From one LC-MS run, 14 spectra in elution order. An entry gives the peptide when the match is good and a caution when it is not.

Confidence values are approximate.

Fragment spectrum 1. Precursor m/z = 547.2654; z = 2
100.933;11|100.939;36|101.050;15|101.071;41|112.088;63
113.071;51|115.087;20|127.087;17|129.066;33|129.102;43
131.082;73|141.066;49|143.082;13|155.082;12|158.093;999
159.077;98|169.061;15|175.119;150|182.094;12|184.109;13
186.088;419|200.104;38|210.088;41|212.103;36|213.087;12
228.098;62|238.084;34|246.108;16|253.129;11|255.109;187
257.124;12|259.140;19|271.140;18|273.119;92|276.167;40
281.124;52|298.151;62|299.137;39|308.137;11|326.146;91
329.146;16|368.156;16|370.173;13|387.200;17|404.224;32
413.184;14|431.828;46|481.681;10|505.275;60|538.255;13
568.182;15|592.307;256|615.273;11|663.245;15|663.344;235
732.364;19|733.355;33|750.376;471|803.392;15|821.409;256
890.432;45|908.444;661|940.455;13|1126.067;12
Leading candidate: [Carbamidomethyl]-GASASASTQTR
Estimated confidence: 60%
Peak identities: 158.093 (a2), 908.444 (y9), 750.376 (y7), 186.088 (b2), 592.307 (y5), 821.409 (y8), 663.344 (y6), 255.109 (b3-H2O), 175.119 (y1), 159.077 (int. AS), 273.119 (b3), 326.146 (b4-H2O), 131.082 (int. AS-CO), 112.088 (immonium R-NH3), 228.098 (int. SAS-H2O), 505.275 (y4), 141.066 (int. AS-H2O), 890.432 (y9-H2O), 101.071 (immonium Q), 276.167 (y2), 733.355 (y7-NH3), 404.224 (y3), 732.364 (y7-H2O), 259.140 (y2-NH3), 387.200 (y3-NH3), 246.108 (int. SAS), 538.255 (parent-H2O²⁺)

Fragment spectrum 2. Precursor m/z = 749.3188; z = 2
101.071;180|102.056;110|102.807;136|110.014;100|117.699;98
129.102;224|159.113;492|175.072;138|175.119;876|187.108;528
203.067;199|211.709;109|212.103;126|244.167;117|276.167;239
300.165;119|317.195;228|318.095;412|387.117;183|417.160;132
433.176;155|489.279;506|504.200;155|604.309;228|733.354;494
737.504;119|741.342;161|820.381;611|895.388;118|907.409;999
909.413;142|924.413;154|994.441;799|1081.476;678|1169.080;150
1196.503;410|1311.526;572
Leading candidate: VSDDSSSSQ[Deamidated]DNVTR
Estimated confidence: 98%
Molecular formula: C56H92N18O30; Order not fixed by the main ion series: V1-S2, N11-V12
Peak identities: 907.409 (y8), 175.119 (y1), 994.441 (y9), 1081.476 (y10), 820.381 (y7), 1311.526 (y12), 187.108 (b2), 489.279 (y4), 733.354 (y6), 159.113 (a2), 318.095 (int. SDD), 1196.503 (y11), 276.167 (y2), 604.309 (y5), 203.067 (int. SD), 504.200 (b5), 175.072 (int. SS), 417.160 (b4)

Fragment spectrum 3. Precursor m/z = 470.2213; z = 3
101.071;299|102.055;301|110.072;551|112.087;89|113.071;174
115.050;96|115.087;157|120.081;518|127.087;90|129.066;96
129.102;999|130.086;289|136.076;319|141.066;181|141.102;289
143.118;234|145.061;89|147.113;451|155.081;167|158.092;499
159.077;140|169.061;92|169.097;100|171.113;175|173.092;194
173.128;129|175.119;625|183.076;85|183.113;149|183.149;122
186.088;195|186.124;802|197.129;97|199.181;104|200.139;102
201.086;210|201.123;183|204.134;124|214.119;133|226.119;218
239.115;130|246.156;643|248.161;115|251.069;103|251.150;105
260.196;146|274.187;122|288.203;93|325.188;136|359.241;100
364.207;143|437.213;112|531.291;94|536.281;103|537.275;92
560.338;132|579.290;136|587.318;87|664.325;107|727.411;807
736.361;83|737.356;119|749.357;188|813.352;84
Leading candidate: NAAVTHSM[Oxidation]AFDAR at M+2
Estimated confidence: 55%
Peak identities: 246.156 (y2), 175.119 (y1), 110.072 (immonium H), 120.081 (immonium F), 158.092 (a2), 186.088 (b2), 749.357 (y7-CH4SO), 579.290 (y5), 239.115 (b3-H2O), 169.061 (b2-NH3), 112.087 (immonium R-NH3), 813.352 (y7)

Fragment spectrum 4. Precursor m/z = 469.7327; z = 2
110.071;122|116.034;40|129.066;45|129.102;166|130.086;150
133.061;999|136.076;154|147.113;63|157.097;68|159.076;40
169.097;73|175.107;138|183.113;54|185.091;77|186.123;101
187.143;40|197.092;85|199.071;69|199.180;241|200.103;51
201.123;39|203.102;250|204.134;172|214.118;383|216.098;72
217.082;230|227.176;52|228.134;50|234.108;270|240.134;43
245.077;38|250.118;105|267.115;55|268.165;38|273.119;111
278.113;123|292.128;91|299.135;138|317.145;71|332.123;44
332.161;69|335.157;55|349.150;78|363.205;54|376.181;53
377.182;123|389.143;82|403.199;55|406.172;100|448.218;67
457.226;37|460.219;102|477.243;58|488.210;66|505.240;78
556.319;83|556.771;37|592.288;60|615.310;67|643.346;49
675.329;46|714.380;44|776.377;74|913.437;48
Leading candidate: VNYAGVTTN
Estimated confidence: 99%
Molecular formula: C40H63N11O15; Peptide ends: one end was not made by the enzyme; Order not fixed by the main ion series: V1-N2
Peak identities: 133.061 (y1), 214.118 (b2), 234.108 (y2), 203.102 (int. TT), 217.082 (y2-NH3), 129.102 (int. GV-CO), 136.076 (immonium Y), 175.107 (int. TT-CO), 377.182 (b3), 278.113 (int. NY), 250.118 (int. NY-CO), 186.123 (a2), 406.172 (int. NYAG), 292.128 (int. YAG), 197.092 (b2-NH3), 505.240 (b5), 349.150 (int. NYA), 185.091 (int. TT-H2O), 216.098 (y2-H2O), 317.145 (y3-H2O), 157.097 (int. GV), 448.218 (b4), 488.210 (b5-NH3), 477.243 (a5), 335.157 (y3), 183.113 (int. VT-H2O), 228.134 (int. AGV), 129.066 (int. AG), 116.034 (y1-NH3), 201.123 (int. VT)

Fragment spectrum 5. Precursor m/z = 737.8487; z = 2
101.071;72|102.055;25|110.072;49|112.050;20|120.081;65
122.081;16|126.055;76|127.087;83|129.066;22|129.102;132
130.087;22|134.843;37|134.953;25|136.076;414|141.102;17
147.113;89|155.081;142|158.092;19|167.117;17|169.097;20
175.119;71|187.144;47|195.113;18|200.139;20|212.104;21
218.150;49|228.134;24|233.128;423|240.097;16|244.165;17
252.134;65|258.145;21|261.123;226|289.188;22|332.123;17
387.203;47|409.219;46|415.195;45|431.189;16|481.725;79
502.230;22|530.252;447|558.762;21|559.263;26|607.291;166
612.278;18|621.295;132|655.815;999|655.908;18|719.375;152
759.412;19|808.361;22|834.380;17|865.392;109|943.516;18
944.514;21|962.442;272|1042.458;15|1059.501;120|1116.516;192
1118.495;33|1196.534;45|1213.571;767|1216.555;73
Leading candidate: YPPGPPGGGGGGSFGGR at M+1
Estimated confidence: 99%
Molecular formula: C65H92N20O20; Order not fixed by the main ion series: G8-G16
Peak identities: 655.815 (y16²⁺), 1213.571 (y15), 530.252 (y13²⁺), 233.128 (a2), 136.076 (immonium Y), 962.442 (y12), 261.123 (b2), 1116.516 (y14), 607.291 (y15²⁺), 155.081 (int. PG), 1059.501 (y13), 865.392 (y11), 127.087 (int. PG-CO), 481.725 (y12²⁺), 175.119 (y1), 120.081 (immonium F), 252.134 (int. PPG), 387.203 (a4), 415.195 (b4), 1196.534 (y15-NH3), 559.263 (y14²⁺ isotope), 808.361 (y10), 212.104 (int. PGG), 558.762 (y14²⁺), 158.092 (y1-NH3), 195.113 (int. PP), 167.117 (int. PP-CO), 1042.458 (y13-NH3)

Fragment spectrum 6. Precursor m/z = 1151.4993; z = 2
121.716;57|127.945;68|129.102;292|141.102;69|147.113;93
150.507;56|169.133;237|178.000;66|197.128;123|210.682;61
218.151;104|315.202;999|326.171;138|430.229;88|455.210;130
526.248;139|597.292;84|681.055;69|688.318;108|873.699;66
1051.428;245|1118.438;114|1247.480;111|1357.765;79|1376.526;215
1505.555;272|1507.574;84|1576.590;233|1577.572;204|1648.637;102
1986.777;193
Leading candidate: KAPVEEAAEEEGEEDEEDPAK at M+1
Estimated confidence: 99%
Molecular formula: C94H145N23O44; Order not fixed by the main ion series: K1-A2, P3-A7, G12-D15
Peak identities: 315.202 (y3), 129.102 (y1-H2O), 1505.555 (y13), 1051.428 (y19²⁺), 169.133 (int. PV-CO), 1576.590 (y14), 1376.526 (y12), 1986.777 (b18), 526.248 (int. PVEEA), 326.171 (int. PVE), 455.210 (int. PVEE), 197.128 (int. PV), 1118.438 (y10), 1247.480 (y11), 688.318 (y6), 218.151 (y2), 147.113 (y1), 430.229 (y4)

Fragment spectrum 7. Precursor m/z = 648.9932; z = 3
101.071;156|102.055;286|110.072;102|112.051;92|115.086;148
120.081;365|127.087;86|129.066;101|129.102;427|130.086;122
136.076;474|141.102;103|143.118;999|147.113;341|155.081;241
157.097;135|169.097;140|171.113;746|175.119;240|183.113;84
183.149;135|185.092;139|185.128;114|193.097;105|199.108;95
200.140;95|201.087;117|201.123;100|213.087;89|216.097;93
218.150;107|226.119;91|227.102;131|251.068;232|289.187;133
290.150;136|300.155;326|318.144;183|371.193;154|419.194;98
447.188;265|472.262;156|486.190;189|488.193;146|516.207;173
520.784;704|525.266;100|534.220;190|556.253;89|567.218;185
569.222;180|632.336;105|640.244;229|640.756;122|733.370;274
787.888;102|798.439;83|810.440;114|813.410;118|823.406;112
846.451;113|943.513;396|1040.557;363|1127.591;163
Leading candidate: AVEAPGYESPPLSEEVAAK at M+1
Estimated confidence: 99%
Molecular formula: C86H134N20O31; Order not fixed by the main ion series: A1-V2, P5-G6, Y7-E8, S13-V16
Peak identities: 143.118 (a2), 171.113 (b2), 520.784 (y10²⁺), 136.076 (immonium Y), 129.102 (y1-H2O), 943.513 (y9), 1040.557 (y10), 147.113 (y1), 300.155 (b3), 102.055 (immonium E), 733.370 (y7), 447.188 (int. PGYE), 155.081 (int. PG), 534.220 (int. PGYES), 318.144 (int. PGY), 1127.591 (y11), 472.262 (y9²⁺), 371.193 (b4), 169.097 (int. AP), 185.092 (int. SP), 157.097 (int. SP-CO), 289.187 (y3), 130.086 (y1-NH3), 201.087 (int. EA), 846.451 (y8), 218.150 (y2), 141.102 (int. AP-CO), 525.266 (b6), 201.123 (y2-NH3), 200.140 (y2-H2O), 226.119 (int. APG), 127.087 (int. PG-CO)

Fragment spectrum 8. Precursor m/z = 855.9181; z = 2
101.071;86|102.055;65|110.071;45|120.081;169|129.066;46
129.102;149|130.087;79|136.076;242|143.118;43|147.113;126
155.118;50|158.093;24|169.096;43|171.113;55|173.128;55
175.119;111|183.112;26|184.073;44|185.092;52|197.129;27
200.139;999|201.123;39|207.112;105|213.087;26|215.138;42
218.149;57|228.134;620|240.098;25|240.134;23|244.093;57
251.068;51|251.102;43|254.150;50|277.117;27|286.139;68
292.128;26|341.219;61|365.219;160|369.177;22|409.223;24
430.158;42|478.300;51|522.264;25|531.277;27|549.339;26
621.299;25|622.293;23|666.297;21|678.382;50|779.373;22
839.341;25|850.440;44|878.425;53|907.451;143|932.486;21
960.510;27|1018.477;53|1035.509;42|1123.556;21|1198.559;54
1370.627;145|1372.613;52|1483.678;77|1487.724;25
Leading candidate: [Carbamidomethyl]-GLIGDYQGGDEAIFAK
Estimated confidence: 70%
Peak identities: 200.139 (a2), 228.134 (b2), 136.076 (immonium Y), 120.081 (immonium F), 365.219 (y3), 129.102 (y1-H2O), 1370.627 (y13), 907.451 (y9), 147.113 (y1), 101.071 (immonium Q), 130.087 (y1-NH3), 286.139 (int. IGD), 102.055 (immonium E), 341.219 (b3), 218.149 (y2), 171.113 (int. IG), 1198.559 (y11), 1018.477 (y10-NH3), 478.300 (y4), 678.382 (y6), 850.440 (y8), 143.118 (int. IG-CO), 1035.509 (y10), 201.123 (y2-NH3), 549.339 (y5), 292.128 (int. YQ)

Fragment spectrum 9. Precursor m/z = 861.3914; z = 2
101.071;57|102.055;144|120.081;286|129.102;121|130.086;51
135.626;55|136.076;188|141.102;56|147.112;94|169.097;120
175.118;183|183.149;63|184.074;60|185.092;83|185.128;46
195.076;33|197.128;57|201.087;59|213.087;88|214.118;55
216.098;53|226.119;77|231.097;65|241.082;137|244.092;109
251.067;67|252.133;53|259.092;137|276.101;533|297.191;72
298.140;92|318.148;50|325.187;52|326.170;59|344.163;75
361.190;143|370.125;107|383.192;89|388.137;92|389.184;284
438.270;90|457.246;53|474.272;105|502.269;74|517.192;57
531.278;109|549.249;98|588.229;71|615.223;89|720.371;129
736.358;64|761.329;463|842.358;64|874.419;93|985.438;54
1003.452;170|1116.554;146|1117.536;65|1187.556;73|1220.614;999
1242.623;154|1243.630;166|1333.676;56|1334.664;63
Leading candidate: EEEFAIEIPDSEADK
Estimated confidence: 99%
Molecular formula: C74H112N16O31; Peptide ends: one end was not made by the enzyme; Order not fixed by the main ion series: P9-D10, S11-D14
Peak identities: 761.329 (y7), 120.081 (immonium F), 1003.452 (y9), 1116.554 (y10), 102.055 (a1), 241.082 (b2-H2O), 259.092 (b2), 129.102 (y1-H2O), 370.125 (b3-H2O), 549.249 (y5), 147.112 (y1), 874.419 (y8), 388.137 (b3), 615.223 (int. PDSEAD), 1187.556 (y11), 588.229 (b5-H2O), 231.097 (a2), 1334.664 (y12), 326.170 (int. IPD), 517.192 (b4-H2O), 985.438 (y9-H2O), 130.086 (y1-NH3)

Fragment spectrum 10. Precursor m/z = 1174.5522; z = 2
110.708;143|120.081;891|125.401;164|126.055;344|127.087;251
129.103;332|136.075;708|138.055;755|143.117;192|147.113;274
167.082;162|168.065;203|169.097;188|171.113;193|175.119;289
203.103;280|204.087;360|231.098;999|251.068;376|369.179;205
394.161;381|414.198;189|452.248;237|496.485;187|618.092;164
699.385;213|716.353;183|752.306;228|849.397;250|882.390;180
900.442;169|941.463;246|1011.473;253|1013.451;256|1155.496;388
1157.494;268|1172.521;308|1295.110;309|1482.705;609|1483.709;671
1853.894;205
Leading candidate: TEYVGGWAGGEQGLQDFVAAYK at M+2
Estimated confidence: 70%
Close rivals: TEYVGGWAGGEQ[Deamidated]GLQDFVAAYK at M+1 (10%)
Deamidation and a 13C precursor both add about 1 Da.
Peak identities for the first candidate: 231.098 (b2), 120.081 (immonium F), 136.075 (immonium Y), 1483.709 (y14 isotope), 1482.705 (y14), 394.161 (b3), 129.103 (y1-H2O), 203.103 (a2), 147.113 (y1), 941.463 (y8), 452.248 (y4), 1853.894 (y18), 414.198 (int. GLQD)

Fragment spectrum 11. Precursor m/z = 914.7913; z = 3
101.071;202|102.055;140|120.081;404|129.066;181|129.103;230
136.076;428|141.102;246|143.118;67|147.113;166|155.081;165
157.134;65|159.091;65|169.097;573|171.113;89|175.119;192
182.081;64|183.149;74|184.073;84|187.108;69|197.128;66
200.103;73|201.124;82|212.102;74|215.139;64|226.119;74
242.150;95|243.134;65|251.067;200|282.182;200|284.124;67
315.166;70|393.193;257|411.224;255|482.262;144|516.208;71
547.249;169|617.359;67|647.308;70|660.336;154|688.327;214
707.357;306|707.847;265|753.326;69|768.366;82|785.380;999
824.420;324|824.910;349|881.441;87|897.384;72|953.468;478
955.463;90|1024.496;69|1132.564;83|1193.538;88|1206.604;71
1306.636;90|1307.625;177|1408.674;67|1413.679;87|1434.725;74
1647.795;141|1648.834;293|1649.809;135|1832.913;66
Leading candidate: EGLSM[Oxidation]LPSSFQLPALEAPAPPGADNSK at M+2
Estimated confidence: 90%
Molecular formula: C120H190N30O41S; Order not fixed by the main ion series: E1-L6, P7-L12, P13-A17, P18-A19, P21-S26
Peak identities: 785.380 (y8), 953.468 (y10), 120.081 (immonium F), 393.193 (y8²⁺), 411.224 (int. PALE), 129.103 (y1-H2O), 688.327 (y7), 101.071 (immonium Q), 282.182 (int. LPA), 547.249 (int. PSSFQ), 147.113 (y1), 660.336 (y14-H2O²⁺), 482.262 (int. PALEA), 102.055 (a1), 1306.636 (b12), 1434.725 (y15), 226.119 (int. PGA), 516.208 (b5-H2O), 647.308 (b6)

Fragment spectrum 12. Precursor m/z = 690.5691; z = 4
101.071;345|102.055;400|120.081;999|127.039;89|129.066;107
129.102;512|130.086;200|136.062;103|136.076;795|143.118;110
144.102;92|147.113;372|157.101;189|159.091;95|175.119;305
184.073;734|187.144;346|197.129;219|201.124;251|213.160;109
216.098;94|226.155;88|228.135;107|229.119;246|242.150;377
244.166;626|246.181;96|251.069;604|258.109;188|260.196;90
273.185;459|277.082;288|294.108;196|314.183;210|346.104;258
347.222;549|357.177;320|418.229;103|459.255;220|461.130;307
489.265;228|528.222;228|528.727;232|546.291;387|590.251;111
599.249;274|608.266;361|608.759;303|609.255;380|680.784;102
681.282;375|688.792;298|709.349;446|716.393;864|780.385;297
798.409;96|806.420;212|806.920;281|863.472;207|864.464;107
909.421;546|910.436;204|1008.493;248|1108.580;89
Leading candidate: AGLDFGNDTGM[Oxidation]GELQEVVEAYSSGAPK at M+1
Estimated confidence: 90%
Molecular formula: C117H180N30O45S; Order not fixed by the main ion series: A1-G2, F5-V17, S23-A25
Peak identities: 120.081 (immonium F), 136.076 (immonium Y), 244.166 (y2), 909.421 (y9), 129.102 (y1-H2O), 709.349 (y7), 102.055 (immonium E), 546.291 (y6), 242.150 (b3), 147.113 (y1), 101.071 (a2), 357.177 (b4), 780.385 (y8), 1008.493 (y10), 459.255 (y5), 130.086 (y1-NH3), 129.066 (b2), 216.098 (int. SGA), 226.155 (y2-H2O)

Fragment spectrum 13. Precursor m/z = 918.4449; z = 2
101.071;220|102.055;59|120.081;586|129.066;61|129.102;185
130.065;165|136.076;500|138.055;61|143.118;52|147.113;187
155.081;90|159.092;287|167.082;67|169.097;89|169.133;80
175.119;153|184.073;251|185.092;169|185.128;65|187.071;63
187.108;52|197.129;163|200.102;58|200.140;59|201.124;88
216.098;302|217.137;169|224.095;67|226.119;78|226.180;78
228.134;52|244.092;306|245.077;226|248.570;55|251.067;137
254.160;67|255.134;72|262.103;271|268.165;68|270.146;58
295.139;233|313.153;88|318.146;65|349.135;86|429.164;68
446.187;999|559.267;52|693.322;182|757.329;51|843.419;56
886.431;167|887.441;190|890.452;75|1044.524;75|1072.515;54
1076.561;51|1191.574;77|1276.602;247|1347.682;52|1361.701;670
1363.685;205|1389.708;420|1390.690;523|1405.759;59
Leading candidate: RPEFLNEWFGLPSQD at M+1
Estimated confidence: 99%
Molecular formula: C85H119N21O25; Order not fixed by the main ion series: R1-P2, E3-E7, F9-G10, Q14-D15
Peak identities: 446.187 (y4), 1361.701 (a11), 120.081 (immonium F), 1389.708 (b11), 244.092 (y2-H2O), 159.092 (immonium W), 262.103 (y2), 1276.602 (b10), 245.077 (y2-NH3), 101.071 (immonium Q), 887.441 (b7 isotope), 886.431 (b7), 349.135 (y3), 1044.524 (a8), 268.165 (int. GLP), 429.164 (y4-NH3), 254.160 (b2), 102.055 (immonium E), 1072.515 (b8), 559.267 (y5)

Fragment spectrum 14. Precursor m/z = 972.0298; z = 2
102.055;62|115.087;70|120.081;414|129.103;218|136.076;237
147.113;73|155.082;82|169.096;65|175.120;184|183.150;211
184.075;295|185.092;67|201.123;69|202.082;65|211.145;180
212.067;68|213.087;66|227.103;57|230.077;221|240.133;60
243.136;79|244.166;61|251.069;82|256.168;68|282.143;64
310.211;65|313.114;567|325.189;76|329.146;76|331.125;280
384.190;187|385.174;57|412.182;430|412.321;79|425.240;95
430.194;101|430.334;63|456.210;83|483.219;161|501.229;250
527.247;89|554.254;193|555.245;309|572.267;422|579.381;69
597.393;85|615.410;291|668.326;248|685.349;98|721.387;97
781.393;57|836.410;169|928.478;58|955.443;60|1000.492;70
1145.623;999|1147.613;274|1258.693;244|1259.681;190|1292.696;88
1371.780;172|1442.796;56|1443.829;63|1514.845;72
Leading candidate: [Carbamidomethyl]-GDTVAALLPLVDNFELAK
Estimated confidence: 30%
Close rivals: GD[Carbamidomethyl]TVAALLPLVDNFELAK (30%)
The site of the modification is ambiguous.
Peak identities for the first candidate: 1145.623 (y10), 313.114 (b3-H2O), 412.182 (b4-H2O), 572.267 (b6), 120.081 (immonium F), 331.125 (b3), 501.229 (b5), 1258.693 (y11), 230.077 (b2), 129.103 (y1-H2O), 183.150 (int. LP-CO), 554.254 (b6-H2O), 211.145 (int. LP), 1371.780 (y12), 836.410 (y7), 483.219 (b5-H2O), 430.194 (b4), 685.349 (b7), 721.387 (y6), 425.240 (int. PLVD), 329.146 (int. VDN), 147.113 (y1), 201.123 (y2-NH3), 212.067 (b2-H2O), 202.082 (a2), 310.211 (int. PLV), 102.055 (immonium E)

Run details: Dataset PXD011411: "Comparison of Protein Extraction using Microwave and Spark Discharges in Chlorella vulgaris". Species sampled: Chlorella vulgaris. Sample details: material: whole cells; treatment: spark discharge; extract: pellet; time: directly processed. The peptides result from digestion with trypsin. The peptide ions were fragmented by HCD; the mass spectrometer was Q Exactive.